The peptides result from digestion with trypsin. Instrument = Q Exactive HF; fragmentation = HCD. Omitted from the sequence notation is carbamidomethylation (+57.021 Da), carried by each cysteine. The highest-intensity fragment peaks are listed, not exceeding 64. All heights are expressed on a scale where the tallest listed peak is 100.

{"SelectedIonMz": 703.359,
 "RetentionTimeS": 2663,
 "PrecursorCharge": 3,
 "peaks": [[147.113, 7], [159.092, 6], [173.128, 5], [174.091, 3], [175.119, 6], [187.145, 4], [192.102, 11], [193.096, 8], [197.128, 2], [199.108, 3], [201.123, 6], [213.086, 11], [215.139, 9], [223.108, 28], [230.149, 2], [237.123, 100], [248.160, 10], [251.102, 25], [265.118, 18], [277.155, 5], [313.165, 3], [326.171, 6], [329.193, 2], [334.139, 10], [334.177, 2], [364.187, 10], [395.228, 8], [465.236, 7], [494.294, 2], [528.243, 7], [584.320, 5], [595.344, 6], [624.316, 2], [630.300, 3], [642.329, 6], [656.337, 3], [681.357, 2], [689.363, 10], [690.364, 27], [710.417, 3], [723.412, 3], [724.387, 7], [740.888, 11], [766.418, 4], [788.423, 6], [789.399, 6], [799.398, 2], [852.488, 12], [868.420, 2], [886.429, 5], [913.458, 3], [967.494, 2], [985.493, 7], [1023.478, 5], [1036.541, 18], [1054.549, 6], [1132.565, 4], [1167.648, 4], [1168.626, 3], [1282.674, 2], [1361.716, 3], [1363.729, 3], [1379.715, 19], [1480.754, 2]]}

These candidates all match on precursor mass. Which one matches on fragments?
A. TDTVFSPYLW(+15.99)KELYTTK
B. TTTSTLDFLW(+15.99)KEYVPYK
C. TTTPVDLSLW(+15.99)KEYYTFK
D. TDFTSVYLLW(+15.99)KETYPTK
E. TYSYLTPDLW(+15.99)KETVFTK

The answer is E, TYSYLTPDLW(+15.99)KETVFTK. Totals of matched b and y ions: 2 for A, 1 for B, 2 for C, 2 for D and 16 for E.

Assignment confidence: 90%
Matched peaks:
147.113 y1
248.160 y2
395.228 y3
494.294 y4
595.344 y5
724.387 y6
852.488 y7
1054.549 y8
1167.648 y9
584.320 y9++
1282.674 y10
1379.715 y11
690.364 y11++
1480.754 y12
740.888 y12++
265.118 b2
230.149 y2-H2O
1036.541 y8-H2O
1361.716 y11-H2O
681.357 y11-H2O++
788.423 y13-H2O++
913.458 y15-H2O++
334.139 b3-H2O
237.123 a2
173.128 int TV-CO
187.145 int LT-CO
197.128 int LT-H2O
199.108 int TP
201.123 int TV
213.086 int PD
215.139 int LT
223.108 int YS-CO
251.102 int YS
277.155 int YL
326.171 int PDL
364.187 int SYL
465.236 int SYLT
528.243 int PDLW(+15.99)
656.337 int PDLW(+15.99)K
159.092 immonium W